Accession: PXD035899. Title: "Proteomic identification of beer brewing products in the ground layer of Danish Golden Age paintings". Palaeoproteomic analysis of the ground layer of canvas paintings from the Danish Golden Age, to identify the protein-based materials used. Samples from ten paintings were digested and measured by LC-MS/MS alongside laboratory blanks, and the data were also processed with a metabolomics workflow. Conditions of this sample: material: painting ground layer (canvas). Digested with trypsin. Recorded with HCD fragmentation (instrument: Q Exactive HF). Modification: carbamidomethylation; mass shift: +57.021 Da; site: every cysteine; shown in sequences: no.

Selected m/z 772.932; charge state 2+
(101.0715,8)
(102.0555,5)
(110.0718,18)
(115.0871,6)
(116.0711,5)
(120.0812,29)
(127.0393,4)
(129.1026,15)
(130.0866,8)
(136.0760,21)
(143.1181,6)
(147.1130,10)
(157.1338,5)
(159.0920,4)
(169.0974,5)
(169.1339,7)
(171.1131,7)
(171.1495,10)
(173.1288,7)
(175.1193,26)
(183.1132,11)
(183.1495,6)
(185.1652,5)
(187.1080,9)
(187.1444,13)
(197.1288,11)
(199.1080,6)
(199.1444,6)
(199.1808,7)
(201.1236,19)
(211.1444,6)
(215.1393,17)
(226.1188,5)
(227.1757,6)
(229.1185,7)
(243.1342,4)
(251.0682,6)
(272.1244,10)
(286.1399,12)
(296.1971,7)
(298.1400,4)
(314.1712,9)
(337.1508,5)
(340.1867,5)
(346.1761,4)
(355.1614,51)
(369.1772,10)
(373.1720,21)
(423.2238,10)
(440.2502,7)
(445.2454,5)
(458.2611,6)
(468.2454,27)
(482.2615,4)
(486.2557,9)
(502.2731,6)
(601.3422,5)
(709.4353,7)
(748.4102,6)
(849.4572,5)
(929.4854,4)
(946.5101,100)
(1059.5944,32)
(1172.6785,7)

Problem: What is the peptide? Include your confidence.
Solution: GDVTILPTFVVNNR
Assignment confidence: 99%

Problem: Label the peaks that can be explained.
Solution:
175.12 → y1
502.27 → y4
601.34 → y5
748.41 → y6
849.46 → y7
946.51 → y8
1059.59 → y9
1172.68 → y10
272.12 → b3
373.17 → b4
486.26 → b5
929.49 → y8-NH3
355.16 → b4-H2O
468.25 → b5-H2O
458.26 → a5
171.11 → internal PT-CO
171.15 → internal VV-CO
173.13 → internal VT-CO
183.11 → internal VT-H2O
183.15 → internal LP-CO
187.14 → internal TI-CO
197.13 → internal TI-H2O
199.11 → internal PT
199.14 → internal VV
199.18 → internal IL-CO
201.12 → internal VT
211.14 → internal LP
215.14 → internal TI
227.18 → internal IL
346.18 → internal PTF
445.25 → internal PTFV
120.08 → imm. F